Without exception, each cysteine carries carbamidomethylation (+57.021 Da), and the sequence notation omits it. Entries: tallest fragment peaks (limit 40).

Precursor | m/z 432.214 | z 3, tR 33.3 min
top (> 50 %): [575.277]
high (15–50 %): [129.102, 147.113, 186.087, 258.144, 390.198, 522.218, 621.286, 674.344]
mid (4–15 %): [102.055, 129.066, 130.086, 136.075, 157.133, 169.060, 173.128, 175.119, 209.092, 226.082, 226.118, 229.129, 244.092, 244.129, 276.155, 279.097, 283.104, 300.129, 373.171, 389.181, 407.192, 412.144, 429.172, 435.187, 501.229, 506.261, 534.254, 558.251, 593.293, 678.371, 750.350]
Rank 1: DKYDVVGQNEK, very strong, 99%
Mods: none
Monoisotopic mass: 1293.6201 Da
Source protein: SLC7A8 (MEDL_2940, A0A8S3PUT1)
Order not fixed by the main ion series: D1-K2, G7-Q8
Ions assigned: {"y5": 575.277, "b4": 522.218, "y1-H2O": 129.102, "b5": 621.286, "y3": 390.198, "y2-H2O": 258.144, "y1": 147.113, "y6": 674.344, "GQ internal": 186.087, "y3-NH3": 373.171, "b2-H2O": 226.118, "b2": 244.129, "a5": 593.293, "b3": 407.192, "YD internal": 279.097, "b3-H2O": 389.181, "y5-NH3": 558.251, "y1-NH3": 130.086, "y4-NH3": 501.229, "imm Y": 136.075, "KYDV internal": 506.261, "y2": 276.155, "NE internal": 244.092, "NE-H2O internal": 226.082, "imm E": 102.055, "GQNE internal": 429.172, "GQN internal": 300.129}

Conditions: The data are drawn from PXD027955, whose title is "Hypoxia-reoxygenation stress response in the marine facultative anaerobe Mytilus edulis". Species sampled: Mytilus edulis. The sample: material: digestive gland mitochondria; extract: phosphoprotein enrichment; treatment: hypoxia-reoxygenation (10 min anoxia, 15 min reoxygenation). Digestion of the proteins employed trypsin. Instrument = Q Exactive.